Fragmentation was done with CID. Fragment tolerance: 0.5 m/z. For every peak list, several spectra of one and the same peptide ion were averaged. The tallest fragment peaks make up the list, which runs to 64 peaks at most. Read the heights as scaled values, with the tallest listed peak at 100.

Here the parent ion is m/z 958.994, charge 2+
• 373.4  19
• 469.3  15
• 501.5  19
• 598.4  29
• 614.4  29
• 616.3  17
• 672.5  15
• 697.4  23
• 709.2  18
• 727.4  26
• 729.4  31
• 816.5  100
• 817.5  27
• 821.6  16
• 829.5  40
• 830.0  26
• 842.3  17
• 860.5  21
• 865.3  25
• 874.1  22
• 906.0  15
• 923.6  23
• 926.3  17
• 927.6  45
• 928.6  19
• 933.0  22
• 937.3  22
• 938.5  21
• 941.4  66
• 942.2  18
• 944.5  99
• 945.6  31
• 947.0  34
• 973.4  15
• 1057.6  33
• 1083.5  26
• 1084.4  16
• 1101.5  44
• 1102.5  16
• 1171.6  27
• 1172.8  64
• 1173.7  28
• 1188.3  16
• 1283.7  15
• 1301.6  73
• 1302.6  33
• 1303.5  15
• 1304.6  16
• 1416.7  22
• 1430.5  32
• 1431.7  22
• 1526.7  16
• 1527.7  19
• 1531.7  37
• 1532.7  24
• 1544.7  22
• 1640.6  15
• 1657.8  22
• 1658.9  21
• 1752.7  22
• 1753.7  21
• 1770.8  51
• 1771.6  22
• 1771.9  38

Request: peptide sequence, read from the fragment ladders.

For precursor m/z 958.994 and charge 2+: neutral mass 1915.973 Da.

y ions: C-terminus first, starting mass water plus a proton (19.018):
y 614.4: +595.4 = a stretch that the mass alone does not identify
y 729.4: +115.0 = D
y 816.5: +87.1 = S
y 944.5: +128.0 = K/Q
y 1057.6: +113.1 = L/I
y 1172.8: +115.2 = D
y 1301.6: +128.8 = E
y 1430.5: +128.9 = E
y 1531.7: +101.2 = T
Last y ion to whole peptide (MH+): 385.3 = a stretch that the mass alone does not identify

b ions, from the N-terminus, starting at a proton (1.007):
b 616.3: +615.3 = a stretch that the mass alone does not identify
b 973.4: +357.1 = a stretch that the mass alone does not identify
b 1101.5: +128.1 = K/Q
b 1416.7: +315.2 = a gap that fits E + W (order open)
b 1544.7: +128.0 = K/Q
b 1657.8: +113.1 = L/I
b 1770.8: +113.0 = L/I
Last b -> MH+ - H2O (whole peptide): 128.2 = K/Q

b 1416.7 plus y 614.4 differs from the neutral mass plus two protons by 113.1 = L/I

Partial sequence: {385.3}TEEDL(K/Q)SDL(K/Q)LL(K/Q). L = Leu or Ile.

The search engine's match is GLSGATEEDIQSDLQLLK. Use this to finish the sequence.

GLSGA accounts for the 385.3 gap (calc. 385.196).
The whole peptide comes to 1915.974 Da, against 1915.973 measured.

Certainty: 0.99
Fragment assignments:
816.5  y7
944.5  y8
1301.6  y11
1172.8  y10
1770.8  b17
1101.5  b11
1531.7  y13
1057.6  y9
1302.6  y11 isotope
1430.5  y12
729.4  y6
945.6  y8 isotope
614.4  y5
1173.7  y10 isotope
817.5  y7 isotope
1083.5  b11-H2O
727.4  b8-H2O
1532.7  y13 isotope
1657.8  b16
1431.7  y12 isotope
1416.7  b14
1544.7  b15
874.1  y16 2+
1658.9  b16 isotope
1527.7  b15-NH3
616.3  b7
842.3  b9-H2O
1102.5  b11 isotope
1526.7  b15-H2O
1283.7  y11-H2O
469.3  b6-H2O
973.4  b10